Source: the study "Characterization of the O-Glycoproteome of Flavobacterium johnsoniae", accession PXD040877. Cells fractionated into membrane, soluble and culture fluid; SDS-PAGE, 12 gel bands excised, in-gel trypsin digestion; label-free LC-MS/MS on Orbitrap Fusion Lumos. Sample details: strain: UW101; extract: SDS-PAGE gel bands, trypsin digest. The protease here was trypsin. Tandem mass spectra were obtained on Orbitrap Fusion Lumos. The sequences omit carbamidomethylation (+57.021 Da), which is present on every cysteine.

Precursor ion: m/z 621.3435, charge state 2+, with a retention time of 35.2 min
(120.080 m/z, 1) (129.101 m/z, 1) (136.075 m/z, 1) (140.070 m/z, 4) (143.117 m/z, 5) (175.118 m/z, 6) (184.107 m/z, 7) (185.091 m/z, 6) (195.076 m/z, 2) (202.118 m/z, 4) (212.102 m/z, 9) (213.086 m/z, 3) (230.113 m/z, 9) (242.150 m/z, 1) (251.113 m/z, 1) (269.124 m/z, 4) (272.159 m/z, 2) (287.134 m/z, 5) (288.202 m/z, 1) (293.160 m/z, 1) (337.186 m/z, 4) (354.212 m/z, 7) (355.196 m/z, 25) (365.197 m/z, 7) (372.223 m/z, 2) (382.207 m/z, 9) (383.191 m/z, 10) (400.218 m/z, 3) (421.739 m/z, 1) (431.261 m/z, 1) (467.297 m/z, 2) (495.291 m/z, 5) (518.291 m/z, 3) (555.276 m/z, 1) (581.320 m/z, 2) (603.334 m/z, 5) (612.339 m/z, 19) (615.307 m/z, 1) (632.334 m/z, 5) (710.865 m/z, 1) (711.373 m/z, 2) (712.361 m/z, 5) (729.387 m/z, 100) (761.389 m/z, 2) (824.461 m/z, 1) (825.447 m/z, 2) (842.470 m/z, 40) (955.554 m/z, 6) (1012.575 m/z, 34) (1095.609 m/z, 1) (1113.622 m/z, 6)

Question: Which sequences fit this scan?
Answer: QTGILPNSE[+14.0157]LR (good, 90%)

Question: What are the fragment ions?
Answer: y1+ at 175.118; y2+ at 288.202; y3+ at 431.261; y4+ at 518.291; y5+ at 632.334; y6+ at 729.387; y6++ at 365.197; y7+ at 842.470; y7++ at 421.739; y8+ at 955.554; y9+ at 1012.575; y10+ at 1113.622; b2+ at 230.113; b3+ at 287.134; b4+ at 400.218; y5-NH3+ at 615.307; y6-H2O+ at 711.373; y6-NH3+ at 712.361; y7-H2O+ at 824.461; y7-NH3+ at 825.447; y10-H2O+ at 1095.609; b2-H2O+ at 212.102; b2-NH3+ at 213.086; b3-H2O+ at 269.124; b4-H2O+ at 382.207; b4-NH3+ at 383.191; b5-H2O+ at 495.291; a2+ at 202.118; a4+ at 372.223; p-H2O++ at 612.339; TGI internal at 272.159; PNSE[+14.0157]L internal at 555.276

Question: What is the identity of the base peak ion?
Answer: That peak, m/z 729.387, is y6+: the last 6 residues (PNSELR), charge 1+.